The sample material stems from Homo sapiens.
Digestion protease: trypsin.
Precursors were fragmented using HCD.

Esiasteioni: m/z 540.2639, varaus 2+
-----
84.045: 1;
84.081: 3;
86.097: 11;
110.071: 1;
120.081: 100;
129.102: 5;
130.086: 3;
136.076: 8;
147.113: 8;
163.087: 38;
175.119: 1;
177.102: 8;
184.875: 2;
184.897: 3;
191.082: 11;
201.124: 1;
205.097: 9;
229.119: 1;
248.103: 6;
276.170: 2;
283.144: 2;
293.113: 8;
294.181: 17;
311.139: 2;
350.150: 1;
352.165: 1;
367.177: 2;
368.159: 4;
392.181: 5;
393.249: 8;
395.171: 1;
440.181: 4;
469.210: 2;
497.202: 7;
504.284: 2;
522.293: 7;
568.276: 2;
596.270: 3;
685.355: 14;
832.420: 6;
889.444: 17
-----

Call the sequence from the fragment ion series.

Precursor m/z 540.2639 at 2+ works out to 1078.513 Da neutral mass.

Reading from the C-terminal end, the y series starts at water plus a proton (19.018):
y1 147.113: +128.095 = K
y2 294.181: +147.068 = F
y3 393.249: +99.068 = V
y4 522.293: +129.044 = E
y5 685.355: +163.062 = Y
y6 832.420: +147.065 = F
y7 889.444: +57.024 = G
What is left from the last y ion to MH+: 190.08 = F with the terminal +43.01

Beginning at a proton (1.007), read the b ions from the N-terminus:
b1 191.082: +190.075 = F with the terminal +43.01
b2 248.103: +57.021 = G
b3 395.171: +147.068 = F

matched_peptide = (+43.01)-FGFYEVFK; calculated_mass = 1078.512 Da.

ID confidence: very high, 99%
Annotation:
ion	m/z
y1	147.11
y2	294.18
y3	393.25
y4	522.29
y5	685.36
y6	832.42
y7	889.44
b1	191.08
b2	248.10
b3	395.17
y1-H2O	129.10
y1-NH3	130.09
y2-H2O	276.17
y4-H2O	504.28
a1	163.09
a3	367.18
int. GF-CO	177.10
int. EV-CO	201.12
int. GF	205.10
int. EV	229.12
int. FY-CO	283.14
int. YE	293.11
int. FY	311.14
int. GFY	368.16
int. YEV	392.18
int. FYE	440.18
int. GFYE	497.20
E-H2O immonium	84.05
K-NH3 immonium	84.08
F immonium	120.08
Y immonium	136.08